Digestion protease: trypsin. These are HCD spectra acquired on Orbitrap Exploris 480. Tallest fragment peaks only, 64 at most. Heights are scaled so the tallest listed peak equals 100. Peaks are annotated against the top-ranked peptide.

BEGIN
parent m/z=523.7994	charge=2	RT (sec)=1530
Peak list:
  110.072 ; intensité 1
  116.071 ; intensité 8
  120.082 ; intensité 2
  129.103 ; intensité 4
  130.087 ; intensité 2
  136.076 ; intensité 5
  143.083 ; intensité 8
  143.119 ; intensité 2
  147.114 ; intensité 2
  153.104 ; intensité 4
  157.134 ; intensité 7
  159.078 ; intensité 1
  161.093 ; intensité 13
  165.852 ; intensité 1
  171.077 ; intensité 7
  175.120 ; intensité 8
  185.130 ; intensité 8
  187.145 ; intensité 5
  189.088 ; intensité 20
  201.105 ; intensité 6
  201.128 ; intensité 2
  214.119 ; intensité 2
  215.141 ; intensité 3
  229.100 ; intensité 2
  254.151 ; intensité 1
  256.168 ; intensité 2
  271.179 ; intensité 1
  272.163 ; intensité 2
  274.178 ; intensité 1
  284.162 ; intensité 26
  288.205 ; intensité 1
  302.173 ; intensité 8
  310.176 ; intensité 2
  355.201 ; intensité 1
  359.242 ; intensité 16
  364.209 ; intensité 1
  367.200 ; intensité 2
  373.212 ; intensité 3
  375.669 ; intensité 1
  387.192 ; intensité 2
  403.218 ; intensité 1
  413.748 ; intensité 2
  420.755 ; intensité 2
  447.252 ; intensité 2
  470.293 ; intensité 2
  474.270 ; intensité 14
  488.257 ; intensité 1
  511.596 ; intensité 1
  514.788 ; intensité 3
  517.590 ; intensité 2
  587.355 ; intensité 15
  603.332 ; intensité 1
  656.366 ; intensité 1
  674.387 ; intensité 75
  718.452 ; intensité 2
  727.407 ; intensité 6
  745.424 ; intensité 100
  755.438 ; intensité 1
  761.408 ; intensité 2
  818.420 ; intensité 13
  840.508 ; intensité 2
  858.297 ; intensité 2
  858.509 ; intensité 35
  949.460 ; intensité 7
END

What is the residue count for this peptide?
10 amino acid residues.

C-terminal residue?
That is arginine (R).

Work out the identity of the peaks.
175.120 = y1 | 288.205 = y2 | 359.242 = y3 | 474.270 = y4 | 587.355 = y5 | 674.387 = y6 | 745.424 = y7 | 858.509 = y8 | 189.088 = b2 | 302.173 = b3 | 373.212 = b4 | 271.179 = y2-NH3 | 727.407 = y7-H2O | 364.209 = y7-H2O^2+ | 420.755 = y8-H2O^2+ | 171.077 = b2-H2O | 284.162 = b3-H2O | 355.201 = b4-H2O | 161.093 = a2 | 274.178 = a3 | 514.788 = precursor-H2O^2+ | 157.134 = internal-IA-CO | 159.078 = internal-AS | 185.130 = internal-IA | 187.145 = internal-TI-CO | 215.141 = internal-TI | 254.151 = internal-IAS-H2O | 272.163 = internal-IAS | 387.192 = internal-ASLD

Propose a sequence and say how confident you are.
STIASLDALR
Confidence in the match: confident
Alternative assignments: n/a

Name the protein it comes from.
NADP oxidoreductase (C3Y92_00830, A0A4P6HJ93, Solidesulfovibrio carbinolicus), residues 2 to 11.

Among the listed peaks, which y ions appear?
y1, y2, y3, y4, y5, y6, y7 and y8.

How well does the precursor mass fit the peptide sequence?
The m/z calculates to 523.7957, so the error is +7.1 ppm.

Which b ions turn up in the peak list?
b2, b3 and b4.